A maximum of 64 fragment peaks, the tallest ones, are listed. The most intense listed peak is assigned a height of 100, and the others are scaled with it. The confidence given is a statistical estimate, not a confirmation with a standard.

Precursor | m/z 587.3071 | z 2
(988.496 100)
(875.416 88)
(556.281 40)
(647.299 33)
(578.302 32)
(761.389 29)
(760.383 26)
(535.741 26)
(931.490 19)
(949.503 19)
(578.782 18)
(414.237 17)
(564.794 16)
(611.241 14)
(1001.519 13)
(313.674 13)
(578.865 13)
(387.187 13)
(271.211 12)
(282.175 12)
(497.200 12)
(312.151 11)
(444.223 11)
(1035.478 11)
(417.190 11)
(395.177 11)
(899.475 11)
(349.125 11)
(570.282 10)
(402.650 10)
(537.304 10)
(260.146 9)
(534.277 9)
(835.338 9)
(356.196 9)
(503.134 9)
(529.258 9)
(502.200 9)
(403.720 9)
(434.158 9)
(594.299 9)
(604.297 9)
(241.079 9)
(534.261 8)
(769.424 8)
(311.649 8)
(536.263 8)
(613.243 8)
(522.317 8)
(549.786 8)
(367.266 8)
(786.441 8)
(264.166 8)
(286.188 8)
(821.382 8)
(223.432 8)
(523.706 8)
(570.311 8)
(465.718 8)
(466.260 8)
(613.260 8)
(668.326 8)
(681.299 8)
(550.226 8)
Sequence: [+57.0215]-KLDLNQEEK (0.80); K[+57.0215]LDLNQEEK (0.10)
The fragments leave the site open.
Protein match: DNA repair protein XRCC1 (XRCC1, P18887) | Protein positions: 247-255
Interpreted peaks, assuming the first:
647.299,y5
760.383,y6
875.416,y7
988.496,y8
414.237,b3
264.166,b4++
769.424,b6
387.187,y3-H2O
271.211,a2
578.302,p-H2O++
356.196,int LNQ

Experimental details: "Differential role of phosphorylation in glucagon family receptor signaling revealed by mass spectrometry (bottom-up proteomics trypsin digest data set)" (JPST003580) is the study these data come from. Species sampled: Homo sapiens. The sample: strain: FreeStyle 293-F; material: cells; treatment: biotinylated GCGR antagonist; dose: 1 µM; time: 10 min. Proteins were cut into peptides with trypsin.